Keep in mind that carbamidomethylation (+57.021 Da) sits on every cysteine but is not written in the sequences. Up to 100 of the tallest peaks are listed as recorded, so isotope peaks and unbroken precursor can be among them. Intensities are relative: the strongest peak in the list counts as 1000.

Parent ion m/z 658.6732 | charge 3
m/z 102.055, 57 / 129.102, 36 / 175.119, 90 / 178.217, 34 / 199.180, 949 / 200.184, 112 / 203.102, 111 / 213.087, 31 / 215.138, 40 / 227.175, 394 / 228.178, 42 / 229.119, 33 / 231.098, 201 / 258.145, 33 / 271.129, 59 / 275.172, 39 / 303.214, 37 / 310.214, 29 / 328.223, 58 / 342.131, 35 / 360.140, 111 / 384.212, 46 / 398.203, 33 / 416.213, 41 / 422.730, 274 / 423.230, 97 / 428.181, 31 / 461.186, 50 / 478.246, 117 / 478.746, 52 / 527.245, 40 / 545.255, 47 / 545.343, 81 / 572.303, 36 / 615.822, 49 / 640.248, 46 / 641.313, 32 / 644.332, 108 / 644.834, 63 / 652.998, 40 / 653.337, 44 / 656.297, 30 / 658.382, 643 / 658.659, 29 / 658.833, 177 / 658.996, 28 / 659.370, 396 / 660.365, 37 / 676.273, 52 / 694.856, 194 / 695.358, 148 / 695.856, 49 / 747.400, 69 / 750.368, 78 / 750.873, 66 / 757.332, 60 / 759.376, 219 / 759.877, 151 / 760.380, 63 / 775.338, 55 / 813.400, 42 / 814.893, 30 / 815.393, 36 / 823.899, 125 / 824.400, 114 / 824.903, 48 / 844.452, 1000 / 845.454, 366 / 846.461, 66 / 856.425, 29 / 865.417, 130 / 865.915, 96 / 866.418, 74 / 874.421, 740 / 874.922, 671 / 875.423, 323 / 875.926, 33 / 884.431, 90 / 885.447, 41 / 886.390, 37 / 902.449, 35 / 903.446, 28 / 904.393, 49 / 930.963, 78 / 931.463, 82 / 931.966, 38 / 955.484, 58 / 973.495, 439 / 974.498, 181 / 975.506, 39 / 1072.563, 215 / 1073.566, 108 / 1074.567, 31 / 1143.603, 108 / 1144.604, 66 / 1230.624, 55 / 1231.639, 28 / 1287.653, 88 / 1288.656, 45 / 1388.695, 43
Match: IITEETGSAVEPSDEIKR
Confidence: near certain, 99%
Formula: C83H140N22O33
Precursor mass error: +1.2 ppm
Bonds covered: 16 of 17
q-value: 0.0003
Observed mass: 1972.998 Da
Termini: one end was not made by the enzyme
Residues whose order the peaks leave open: E15-I16
Assignments:
imm. E	102.055
y1	175.119
a2	199.180
a2 13C	200.184
int. TE-CO	203.102
int. TE-H2O	213.087
int. IT	215.138
b2	227.175
b2 13C	228.178
int. VE	229.119
int. TE	231.098
int. SAV	258.145
y2	303.214
b3-H2O	310.214
b3	328.223
int. TEE-H2O	342.131
int. TEE	360.140
y7 2+	422.730
y7 2+ 13C	423.230
int. TEET	461.186
y8-H2O 2+	478.246
y8-H2O 2+ 13C	478.746
y4	545.343
y10 2+	572.303
y11 2+	615.822
y12 2+	644.332
y12 2+ 13C	644.834
parent-NH3 3+	652.998
parent-NH3 3+ 13C	653.337
y5	660.365
y13 2+	694.856
y13 2+ 13C	695.358
y13 2+ 13C2	695.856
y6	747.400
y14-H2O 2+	750.368
y14-H2O 2+ 13C	750.873
y14 2+	759.376
y14 2+ 13C	759.877
y14 2+ 13C2	760.380
b8-H2O	813.400
y15-H2O 2+	814.893
y15-NH3 2+	815.393
y15 2+	823.899
y15 2+ 13C	824.400
y15 2+ 13C2	824.903
y7	844.452
y7 13C	845.454
y7 13C2	846.461
y16-H2O 2+	865.417
y16-H2O 2+ 13C	865.915
y16-H2O 2+ 13C2	866.418
y16 2+	874.421
y16 2+ 13C	874.922
y16 2+ 13C2	875.423
y16 2+ 13C3	875.926
b9-H2O	884.431
b9-H2O 13C	885.447
b9	902.449
b9 13C	903.446
y17 2+	930.963
y17 2+ 13C	931.463
y17 2+ 13C2	931.966
y8-H2O	955.484
y8	973.495
y8 13C	974.498
y8 13C2	975.506
y9	1072.563
y9 13C	1073.566
y9 13C2	1074.567
y10	1143.603
y10 13C	1144.604
y11	1230.624
y11 13C	1231.639
y12	1287.653
y12 13C	1288.656
y13	1388.695

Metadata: Spectra were acquired by HCD fragmentation; the instrument was Orbitrap Fusion ETD. The sample consists of synthetic peptides.